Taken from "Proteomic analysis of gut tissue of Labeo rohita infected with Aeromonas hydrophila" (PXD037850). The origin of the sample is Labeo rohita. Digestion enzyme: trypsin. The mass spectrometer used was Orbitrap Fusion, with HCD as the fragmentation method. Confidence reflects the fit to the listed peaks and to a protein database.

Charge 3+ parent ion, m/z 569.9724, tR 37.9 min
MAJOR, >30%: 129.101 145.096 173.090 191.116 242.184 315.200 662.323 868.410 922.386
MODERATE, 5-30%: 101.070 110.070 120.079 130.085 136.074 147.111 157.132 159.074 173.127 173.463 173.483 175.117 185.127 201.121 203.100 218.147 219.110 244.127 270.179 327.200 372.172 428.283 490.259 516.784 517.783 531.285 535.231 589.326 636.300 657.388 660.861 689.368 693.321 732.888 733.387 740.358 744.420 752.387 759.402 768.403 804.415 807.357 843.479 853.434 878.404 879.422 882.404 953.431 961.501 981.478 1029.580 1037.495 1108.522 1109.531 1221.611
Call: TAASGPGHSVVSSAAIPAK (99%)
PTMs: none; Formula: C73H122N22O25; Precursor error: +0.1 ppm; Explained intensity: 44%; Cleavages seen: 12 of 18; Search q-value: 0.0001; Observed mass: 1706.895 Da; Order not shown by the fragments: T1-A2, P6-H8, S9-V10, S13-A15
Interpreted peaks:
110.070,imm. H
129.101,y(1)-H2O
130.085,y(1)-NH3
145.096,a(2)
147.111,y(1)
173.090,b(2)
201.121,y(2)-NH3
218.147,y(2)
244.127,b(3)
315.200,y(3)
428.283,y(4)
657.388,y(7)
660.861,y(14)(2+)
689.368,y(15)(2+)
732.888,y(16)(2+)
733.387,y(16)(2+)+i
744.420,y(8)
759.402,y(17)-H2O(2+)
768.403,y(17)(2+)
843.479,y(9)
1029.580,y(11)
Likely also present: ESATYVSEVR [z=2] - y(1) 175.117, y(4) 490.259, y(5) 589.326, y(6) 752.387, y(7) 853.434